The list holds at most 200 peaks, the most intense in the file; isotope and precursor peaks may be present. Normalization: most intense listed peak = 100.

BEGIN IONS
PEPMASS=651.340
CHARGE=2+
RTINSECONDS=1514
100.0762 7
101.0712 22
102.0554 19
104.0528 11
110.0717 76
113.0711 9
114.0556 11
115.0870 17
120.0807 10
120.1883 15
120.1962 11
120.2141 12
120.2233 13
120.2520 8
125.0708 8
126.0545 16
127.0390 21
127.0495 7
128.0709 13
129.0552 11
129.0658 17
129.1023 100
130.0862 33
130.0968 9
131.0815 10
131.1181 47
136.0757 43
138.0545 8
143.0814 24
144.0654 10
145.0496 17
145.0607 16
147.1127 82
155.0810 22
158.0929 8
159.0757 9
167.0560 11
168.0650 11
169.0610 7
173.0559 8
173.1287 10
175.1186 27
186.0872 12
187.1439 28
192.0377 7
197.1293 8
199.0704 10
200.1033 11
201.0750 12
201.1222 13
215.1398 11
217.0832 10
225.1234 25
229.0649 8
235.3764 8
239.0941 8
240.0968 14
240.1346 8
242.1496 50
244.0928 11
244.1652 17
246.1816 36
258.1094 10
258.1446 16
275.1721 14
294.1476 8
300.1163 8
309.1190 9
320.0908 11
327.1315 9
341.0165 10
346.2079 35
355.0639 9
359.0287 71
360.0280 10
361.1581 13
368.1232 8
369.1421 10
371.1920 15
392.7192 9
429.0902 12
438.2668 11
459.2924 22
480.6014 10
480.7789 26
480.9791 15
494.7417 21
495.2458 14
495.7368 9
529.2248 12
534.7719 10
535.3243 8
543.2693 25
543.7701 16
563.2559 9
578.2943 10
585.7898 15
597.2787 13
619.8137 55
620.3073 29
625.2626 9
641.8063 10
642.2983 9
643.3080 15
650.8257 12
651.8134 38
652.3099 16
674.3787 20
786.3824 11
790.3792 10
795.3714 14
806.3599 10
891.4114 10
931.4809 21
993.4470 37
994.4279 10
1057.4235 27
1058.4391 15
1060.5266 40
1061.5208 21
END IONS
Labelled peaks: 147.1127 y1 +K | 275.1721 y2 +Q | 346.2079 y3 +A | 459.2924 y4 +I | 674.3787 y6 +SQ | 931.4809 y8 +EQ | 1060.5266 y9 +E | 242.1496 b2 +LQ | 371.1920 b3 +E | 129.1023 y1-H2O | 130.0862 y1-NH3 | 258.1446 y2-NH3 | 392.7192 y7-H2O²⁺ | 585.7898 y10-H2O²⁺ | 225.1234 b2-NH3 | 101.0712 imm Q | 102.0554 imm E | 1061.5208 y9 13C
Peptide matches:
  LQEEQSQIAQK (99%)
Calculated monoisotopic mass: 1300.6623 Da; Backbone bonds with an ion: 7 of 10; From protein: LD14179p (Dmel\CG17249, Q9W0B6)

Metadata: The sample derives from Drosophila melanogaster. The peptides result from digestion with trypsin. MS2 spectra: HCD, acquired on Q Exactive.